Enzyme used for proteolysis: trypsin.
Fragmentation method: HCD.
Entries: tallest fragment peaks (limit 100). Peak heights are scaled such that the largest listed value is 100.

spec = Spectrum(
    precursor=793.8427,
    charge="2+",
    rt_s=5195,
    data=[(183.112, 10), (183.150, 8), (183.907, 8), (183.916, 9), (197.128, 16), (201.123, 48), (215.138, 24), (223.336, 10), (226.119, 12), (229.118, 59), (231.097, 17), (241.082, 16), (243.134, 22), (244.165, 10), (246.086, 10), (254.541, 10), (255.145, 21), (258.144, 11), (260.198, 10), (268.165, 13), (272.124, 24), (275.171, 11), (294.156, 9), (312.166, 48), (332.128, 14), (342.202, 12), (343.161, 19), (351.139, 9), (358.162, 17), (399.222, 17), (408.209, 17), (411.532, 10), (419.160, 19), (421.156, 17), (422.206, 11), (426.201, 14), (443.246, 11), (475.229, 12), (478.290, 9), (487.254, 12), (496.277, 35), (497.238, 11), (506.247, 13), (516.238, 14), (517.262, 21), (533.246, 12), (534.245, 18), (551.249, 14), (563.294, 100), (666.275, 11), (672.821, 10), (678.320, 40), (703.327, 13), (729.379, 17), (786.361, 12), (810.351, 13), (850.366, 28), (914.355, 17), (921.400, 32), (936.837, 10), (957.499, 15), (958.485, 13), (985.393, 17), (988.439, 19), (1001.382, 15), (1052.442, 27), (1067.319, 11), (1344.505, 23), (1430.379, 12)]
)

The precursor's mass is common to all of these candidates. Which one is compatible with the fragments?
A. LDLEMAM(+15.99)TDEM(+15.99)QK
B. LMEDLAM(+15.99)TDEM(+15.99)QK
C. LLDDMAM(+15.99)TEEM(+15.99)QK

A. Matched fragment ions of the b and y series: 9 for A, 7 for B and 4 for C.

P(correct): 99%
Peak annotations: b2 at 229.12, a2 at 201.12, b8 at 921.40, y9-64 at 1052.44, y7 at 914.36, internal DLE at 358.16, y8 at 985.39, internal EMA at 332.13, y4 at 551.25, y6-64 at 703.33, b3 at 342.20, y2-17 at 258.14, y2 at 275.17, y3 at 422.21, y5 at 666.28